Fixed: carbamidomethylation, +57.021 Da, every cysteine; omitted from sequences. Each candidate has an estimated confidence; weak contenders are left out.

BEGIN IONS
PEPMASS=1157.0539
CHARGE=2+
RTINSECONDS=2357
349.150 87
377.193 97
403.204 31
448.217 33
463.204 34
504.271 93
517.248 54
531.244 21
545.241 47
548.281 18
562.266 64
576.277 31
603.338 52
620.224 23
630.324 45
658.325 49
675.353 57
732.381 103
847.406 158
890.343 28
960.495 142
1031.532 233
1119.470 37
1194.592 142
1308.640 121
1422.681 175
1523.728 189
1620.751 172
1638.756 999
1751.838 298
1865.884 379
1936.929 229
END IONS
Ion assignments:
* 504.271 = y4
* 603.338 = y5
* 732.381 = y6
* 847.406 = y7
* 960.495 = y8
* 1031.532 = y9
* 1194.592 = y10
* 1308.640 = y11
* 1422.681 = y12
* 1523.728 = y13
* 1638.756 = y14
* 1751.838 = y15
* 1865.884 = y16
* 1936.929 = y17
* 448.217 = b4
* 562.266 = b5
* 675.353 = b6
* 1620.751 = y14-H2O
* 545.241 = b5-NH3
* 658.325 = b6-NH3
* 349.150 = internal-NYA
Match: VNYANIS[Formyl]TNNYALDEVEEVK (very likely, 85%); or none of these (long shot, 15%)
Modified residues: formylation on S7
Precursor error: +5.4 ppm
Cleavages seen: 14 of 19
Order taken from the database: V1-Y3, E17-K20

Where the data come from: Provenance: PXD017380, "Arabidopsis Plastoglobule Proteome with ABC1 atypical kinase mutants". The origin of the sample is Arabidopsis thaliana. Experimental condition: strain: Col-0; time: 2.5 weeks growth; medium: soil, 16 hour photoperiod. The peptides come from proteins digested with trypsin. The instrument in this experiment was Q Exactive.